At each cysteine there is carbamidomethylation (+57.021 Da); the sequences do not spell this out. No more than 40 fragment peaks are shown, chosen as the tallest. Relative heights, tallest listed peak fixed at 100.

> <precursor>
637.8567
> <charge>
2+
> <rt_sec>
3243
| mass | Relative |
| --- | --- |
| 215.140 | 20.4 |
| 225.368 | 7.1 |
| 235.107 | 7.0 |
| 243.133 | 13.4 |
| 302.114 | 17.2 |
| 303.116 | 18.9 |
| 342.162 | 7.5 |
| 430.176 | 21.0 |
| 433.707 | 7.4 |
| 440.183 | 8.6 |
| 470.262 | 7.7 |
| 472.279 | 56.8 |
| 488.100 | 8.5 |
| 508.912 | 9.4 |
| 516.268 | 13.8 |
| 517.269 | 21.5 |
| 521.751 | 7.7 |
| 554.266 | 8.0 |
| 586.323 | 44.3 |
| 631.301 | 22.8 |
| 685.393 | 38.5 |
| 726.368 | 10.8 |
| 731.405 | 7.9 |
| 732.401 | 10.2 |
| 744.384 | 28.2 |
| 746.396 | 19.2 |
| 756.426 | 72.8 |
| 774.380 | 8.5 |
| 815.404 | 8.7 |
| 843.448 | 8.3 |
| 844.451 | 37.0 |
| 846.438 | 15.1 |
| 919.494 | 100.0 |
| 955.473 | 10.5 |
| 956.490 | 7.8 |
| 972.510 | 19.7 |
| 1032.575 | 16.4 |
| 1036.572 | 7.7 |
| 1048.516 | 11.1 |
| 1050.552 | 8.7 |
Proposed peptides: {"ELIYAVNPDIK": "99%"}
Modifications: none
Theoretical neutral mass: 1273.6918 Da
Error: +5.5 ppm
Intensity explained: 48%
Bond coverage: 6 of 10
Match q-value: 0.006
Neutral mass: 1273.699 Da
Residues whose order the peaks leave open: E1-L2, P8-K11
Peak identities:
y8 919.494
y7 756.426
y4 472.279
y5 586.323
y6 685.393
a2 215.140
y9 1032.575
b2 243.133
internal YA 235.107

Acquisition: Organism(s): Adineta vaga. Sample details: material: whole animal soluble protein extract. Digestion enzyme: trypsin. The instrument used was timsTOF Pro.